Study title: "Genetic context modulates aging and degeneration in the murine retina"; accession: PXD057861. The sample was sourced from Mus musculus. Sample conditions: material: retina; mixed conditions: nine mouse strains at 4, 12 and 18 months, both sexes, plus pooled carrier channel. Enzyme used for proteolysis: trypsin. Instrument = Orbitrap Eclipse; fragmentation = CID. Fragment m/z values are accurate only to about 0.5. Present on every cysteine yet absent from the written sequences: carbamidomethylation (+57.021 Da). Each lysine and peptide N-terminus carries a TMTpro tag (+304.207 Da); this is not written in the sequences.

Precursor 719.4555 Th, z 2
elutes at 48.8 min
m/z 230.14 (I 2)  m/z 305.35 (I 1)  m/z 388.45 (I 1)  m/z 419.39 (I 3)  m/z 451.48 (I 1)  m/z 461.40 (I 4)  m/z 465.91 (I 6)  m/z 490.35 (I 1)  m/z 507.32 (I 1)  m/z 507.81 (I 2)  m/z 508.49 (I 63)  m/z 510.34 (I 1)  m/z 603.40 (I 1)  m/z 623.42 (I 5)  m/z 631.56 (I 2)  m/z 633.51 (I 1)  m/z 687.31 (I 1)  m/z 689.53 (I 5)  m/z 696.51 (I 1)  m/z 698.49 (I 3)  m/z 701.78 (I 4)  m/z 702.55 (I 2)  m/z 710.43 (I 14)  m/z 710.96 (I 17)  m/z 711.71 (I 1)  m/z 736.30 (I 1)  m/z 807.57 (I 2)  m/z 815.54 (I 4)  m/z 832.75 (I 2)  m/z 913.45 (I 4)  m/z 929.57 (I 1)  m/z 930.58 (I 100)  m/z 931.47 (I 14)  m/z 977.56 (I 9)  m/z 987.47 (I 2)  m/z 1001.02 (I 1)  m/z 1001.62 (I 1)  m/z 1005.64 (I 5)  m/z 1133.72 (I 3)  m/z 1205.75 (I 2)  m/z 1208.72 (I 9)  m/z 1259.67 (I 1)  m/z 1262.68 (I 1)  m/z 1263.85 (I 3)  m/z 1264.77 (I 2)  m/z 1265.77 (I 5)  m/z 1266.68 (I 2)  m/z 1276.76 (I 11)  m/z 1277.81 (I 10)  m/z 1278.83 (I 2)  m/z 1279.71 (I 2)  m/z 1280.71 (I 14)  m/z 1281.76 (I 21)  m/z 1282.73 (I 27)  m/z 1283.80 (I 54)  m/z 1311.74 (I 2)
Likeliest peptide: RGIALDGK (prob. 65%); or RGLALDGK (prob. 35%)
Leucine and isoleucine cannot be told apart here.
Fragment ions under the best match: 508.49 (y2), 623.42 (y3), 807.57 (y5), 977.56 (y7), 461.40 (b1), 815.54 (b5), 930.58 (b6), 465.91 (b6++), 987.47 (b7), 913.45 (b6-NH3), 710.43 (prec-H2O++), 931.47 (b6 M+1)